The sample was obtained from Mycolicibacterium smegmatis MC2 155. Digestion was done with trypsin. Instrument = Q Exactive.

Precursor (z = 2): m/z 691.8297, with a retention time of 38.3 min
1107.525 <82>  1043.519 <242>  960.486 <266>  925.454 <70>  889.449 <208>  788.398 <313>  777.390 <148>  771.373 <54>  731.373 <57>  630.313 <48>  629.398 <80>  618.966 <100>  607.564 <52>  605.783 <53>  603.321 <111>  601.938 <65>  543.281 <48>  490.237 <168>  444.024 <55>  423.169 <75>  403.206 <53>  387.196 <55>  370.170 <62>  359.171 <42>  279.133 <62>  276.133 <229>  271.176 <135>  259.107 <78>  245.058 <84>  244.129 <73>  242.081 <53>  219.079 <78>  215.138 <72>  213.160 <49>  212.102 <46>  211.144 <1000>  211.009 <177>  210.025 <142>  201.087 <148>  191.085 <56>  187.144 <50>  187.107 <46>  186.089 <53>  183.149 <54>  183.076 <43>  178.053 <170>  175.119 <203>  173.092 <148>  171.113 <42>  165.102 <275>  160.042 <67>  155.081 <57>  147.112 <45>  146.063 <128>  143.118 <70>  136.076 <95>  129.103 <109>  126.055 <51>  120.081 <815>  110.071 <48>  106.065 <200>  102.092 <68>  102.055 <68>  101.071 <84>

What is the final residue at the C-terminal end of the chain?
Arginine, i.e. R.

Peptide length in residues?
12 residues long.

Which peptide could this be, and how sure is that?
  FQM[Oxidation]ATGQLSNNR, confident, 99%

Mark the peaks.
101.071 -> immonium Q | 120.081 -> immonium F | 175.119 -> y1 | 259.107 -> b2-NH3 | 276.133 -> b2 | 359.171 -> b3-CH4SO | 403.206 -> y3 | 423.169 -> b3 | 490.237 -> y4 | 603.321 -> y5 | 731.373 -> y6 | 771.373 -> y7-NH3 | 788.398 -> y7 | 889.449 -> y8 | 960.486 -> y9 | 1043.519 -> y10-CH4SO | 1107.525 -> y10